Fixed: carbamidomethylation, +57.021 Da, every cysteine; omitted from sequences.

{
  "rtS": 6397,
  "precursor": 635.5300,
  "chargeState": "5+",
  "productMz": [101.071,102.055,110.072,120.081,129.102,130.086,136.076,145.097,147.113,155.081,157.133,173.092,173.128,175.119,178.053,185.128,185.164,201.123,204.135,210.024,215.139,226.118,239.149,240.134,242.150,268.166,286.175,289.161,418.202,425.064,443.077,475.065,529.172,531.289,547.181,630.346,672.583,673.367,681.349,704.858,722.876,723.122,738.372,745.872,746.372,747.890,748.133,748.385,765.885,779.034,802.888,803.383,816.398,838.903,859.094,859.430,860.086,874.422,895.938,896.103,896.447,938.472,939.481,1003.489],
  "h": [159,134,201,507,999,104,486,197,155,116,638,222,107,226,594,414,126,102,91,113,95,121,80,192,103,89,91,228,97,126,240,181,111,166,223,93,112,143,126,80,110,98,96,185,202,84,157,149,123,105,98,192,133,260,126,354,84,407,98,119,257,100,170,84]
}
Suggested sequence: LATALQKLEEAEKAADESERGMKVIESRA
Reliability: 0.90
Modifications: none | Molecular formula: C133H229N39O48S | Calculated mass: 3172.6398 Da | Bond coverage: 7 of 28 | Protein match: Tropomyosin alpha-1 chain (TPM1, P09493) | Taxon: Homo sapiens | Observed mass: 3172.614 Da | Order taken from the database: L1-A2, A4-Q6, K7-L8, E9-A11, E12-D16, E17-M22, K23-A29
Peak labels: 157.133 = a2, 185.128 = b2, 859.430 = y23^3, 746.372 = y13^2, 101.071 = Imm-Q, 102.055 = Imm-E, 779.034 = y21^3, 286.175 = b3, 268.166 = y7^3, 1003.489 = y18^2

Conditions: Taxon: Homo sapiens. Conditions of this sample: material: peripheral blood mononuclear cells; treatment: inflammatory stimulation; extract: cytoplasmic protein fraction; method: Q Exactive, shotgun LC-MS/MS. Fragmented using HCD.